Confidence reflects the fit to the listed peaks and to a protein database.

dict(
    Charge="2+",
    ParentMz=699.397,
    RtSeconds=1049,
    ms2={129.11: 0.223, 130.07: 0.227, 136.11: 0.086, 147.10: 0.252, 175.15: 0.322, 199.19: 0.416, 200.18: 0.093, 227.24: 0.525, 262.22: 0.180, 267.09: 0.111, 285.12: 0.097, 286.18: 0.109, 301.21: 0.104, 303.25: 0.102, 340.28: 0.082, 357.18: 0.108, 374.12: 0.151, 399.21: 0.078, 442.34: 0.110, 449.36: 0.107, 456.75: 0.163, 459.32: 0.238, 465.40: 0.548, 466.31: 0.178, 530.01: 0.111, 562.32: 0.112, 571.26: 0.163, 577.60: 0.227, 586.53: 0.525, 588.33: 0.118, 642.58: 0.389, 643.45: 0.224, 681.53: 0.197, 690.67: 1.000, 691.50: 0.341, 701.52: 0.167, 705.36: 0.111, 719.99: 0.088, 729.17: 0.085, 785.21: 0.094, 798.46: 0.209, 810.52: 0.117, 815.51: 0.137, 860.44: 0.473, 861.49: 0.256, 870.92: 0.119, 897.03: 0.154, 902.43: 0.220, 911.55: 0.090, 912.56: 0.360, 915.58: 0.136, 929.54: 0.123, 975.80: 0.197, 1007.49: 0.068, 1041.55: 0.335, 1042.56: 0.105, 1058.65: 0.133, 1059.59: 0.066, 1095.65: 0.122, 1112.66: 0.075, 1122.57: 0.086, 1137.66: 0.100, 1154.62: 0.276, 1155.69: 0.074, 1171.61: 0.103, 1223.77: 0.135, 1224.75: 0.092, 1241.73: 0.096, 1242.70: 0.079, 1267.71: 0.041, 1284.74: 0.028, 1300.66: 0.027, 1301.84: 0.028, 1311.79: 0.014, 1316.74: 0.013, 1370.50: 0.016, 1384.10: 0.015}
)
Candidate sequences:
#1 ILIENGVAERQR | secure
Modifications: none
Calculated monoisotopic mass: 1396.7787 Da
Matched intensity: 51%
Bond coverage: 9 of 11
Protein: RNA cytidine acetyltransferase (NAT10, Q9H0A0)
Taxon: Homo sapiens
Residues whose order the peaks leave open: G6-A8
Peak labels: 690.67 parent-H2O++ | 465.40 y8++ | 586.53 y10++ | 227.24 b2 | 199.19 a2 | 1041.55 y9-NH3 | 175.15 y1 | 1154.62 y10-NH3 | 459.32 y3 | 798.46 y7-NH3 | 571.26 y4-NH3 | 815.51 y7 | 1223.77 b11 | 1058.65 y9 | 929.54 y8 | 1095.65 b10 | 588.33 y4 | 810.52 b8 | 530.01 y9++ | 442.34 y3-NH3 | 286.18 y2-NH3 | 1042.56 y9-NH3 13C | 1171.61 y10 | 303.25 y2 | 285.12 y2-H2O | 1224.75 b11 13C | 911.55 y8-H2O or a9 | 340.28 b3 | 399.21 y7-H2O++ | 1155.69 y10-NH3 13C | 1059.59 y9 13C | 1267.71 y11-NH3 | 1284.74 y11

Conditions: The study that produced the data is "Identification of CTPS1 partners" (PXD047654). The sample material stems from Homo sapiens. Peptides were generated by digestion with trypsin. Instrument = Orbitrap Fusion; fragmentation = HCD. MS2 resolution: low (0.5 m/z tolerance).